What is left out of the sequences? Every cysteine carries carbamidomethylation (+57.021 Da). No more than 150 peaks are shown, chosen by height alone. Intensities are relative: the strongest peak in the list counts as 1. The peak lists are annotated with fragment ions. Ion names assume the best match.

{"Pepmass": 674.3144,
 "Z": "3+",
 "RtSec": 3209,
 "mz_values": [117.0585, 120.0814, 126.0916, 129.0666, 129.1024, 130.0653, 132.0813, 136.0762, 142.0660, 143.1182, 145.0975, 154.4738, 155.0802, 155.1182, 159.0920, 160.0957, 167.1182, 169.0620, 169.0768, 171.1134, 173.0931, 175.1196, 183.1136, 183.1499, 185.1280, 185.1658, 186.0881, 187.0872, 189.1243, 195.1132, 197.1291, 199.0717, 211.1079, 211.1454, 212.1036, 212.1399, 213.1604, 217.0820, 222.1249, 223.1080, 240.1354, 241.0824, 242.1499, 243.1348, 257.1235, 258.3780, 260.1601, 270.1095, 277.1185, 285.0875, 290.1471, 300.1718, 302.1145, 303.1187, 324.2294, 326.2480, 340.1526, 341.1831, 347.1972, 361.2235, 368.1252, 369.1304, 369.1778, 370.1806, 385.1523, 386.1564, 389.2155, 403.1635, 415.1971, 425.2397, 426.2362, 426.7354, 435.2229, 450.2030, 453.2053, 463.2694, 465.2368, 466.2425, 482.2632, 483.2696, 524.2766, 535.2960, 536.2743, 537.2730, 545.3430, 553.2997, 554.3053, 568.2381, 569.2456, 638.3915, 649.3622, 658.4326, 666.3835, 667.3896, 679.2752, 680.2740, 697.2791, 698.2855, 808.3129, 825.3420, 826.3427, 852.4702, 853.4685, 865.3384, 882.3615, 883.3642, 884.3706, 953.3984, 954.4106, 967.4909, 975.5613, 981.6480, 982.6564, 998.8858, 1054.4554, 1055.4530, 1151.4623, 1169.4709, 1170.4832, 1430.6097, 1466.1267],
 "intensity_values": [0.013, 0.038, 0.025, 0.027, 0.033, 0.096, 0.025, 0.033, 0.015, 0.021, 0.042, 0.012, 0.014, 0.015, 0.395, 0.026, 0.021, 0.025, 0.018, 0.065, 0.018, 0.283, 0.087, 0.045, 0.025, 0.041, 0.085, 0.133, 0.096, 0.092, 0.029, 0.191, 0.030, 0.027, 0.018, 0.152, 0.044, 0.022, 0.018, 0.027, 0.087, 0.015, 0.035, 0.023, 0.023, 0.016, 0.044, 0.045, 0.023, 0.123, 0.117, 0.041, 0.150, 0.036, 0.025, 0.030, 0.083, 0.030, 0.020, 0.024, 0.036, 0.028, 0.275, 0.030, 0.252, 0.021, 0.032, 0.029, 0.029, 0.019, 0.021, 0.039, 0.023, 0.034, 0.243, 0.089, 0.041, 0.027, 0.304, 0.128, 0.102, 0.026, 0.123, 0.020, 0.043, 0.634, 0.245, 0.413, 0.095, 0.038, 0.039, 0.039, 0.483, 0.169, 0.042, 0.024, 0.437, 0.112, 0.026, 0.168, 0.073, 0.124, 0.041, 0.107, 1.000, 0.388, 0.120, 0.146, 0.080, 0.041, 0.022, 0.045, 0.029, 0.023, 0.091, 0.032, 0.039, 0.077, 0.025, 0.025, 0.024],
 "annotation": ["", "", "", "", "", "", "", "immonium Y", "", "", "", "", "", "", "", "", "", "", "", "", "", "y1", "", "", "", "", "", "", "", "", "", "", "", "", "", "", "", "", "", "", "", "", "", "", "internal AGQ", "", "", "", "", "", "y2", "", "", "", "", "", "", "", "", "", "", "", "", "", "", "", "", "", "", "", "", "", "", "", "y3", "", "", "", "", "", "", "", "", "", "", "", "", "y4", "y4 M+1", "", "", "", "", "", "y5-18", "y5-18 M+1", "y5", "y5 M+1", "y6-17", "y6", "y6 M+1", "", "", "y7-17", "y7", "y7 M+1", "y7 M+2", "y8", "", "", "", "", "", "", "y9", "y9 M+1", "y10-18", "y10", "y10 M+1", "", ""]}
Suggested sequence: QYLLGLYDTAGQEDYDR at M+1
Confidence: uncertain
Alternative assignments: Q[Deamidated]YLLGLYDTAGQEDYDR - outside chance
A deamidated peptide is hard to tell from a heavier isotope of the unmodified one.
Protein: Rho-related GTP-binding protein RhoQ (RHOQ, P17081)
Species: Homo sapiens
Observed mass: 2019.921 Da (M+1 peak)

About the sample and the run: Organism(s): Homo sapiens. The protease here was trypsin. Fragmentation: HCD.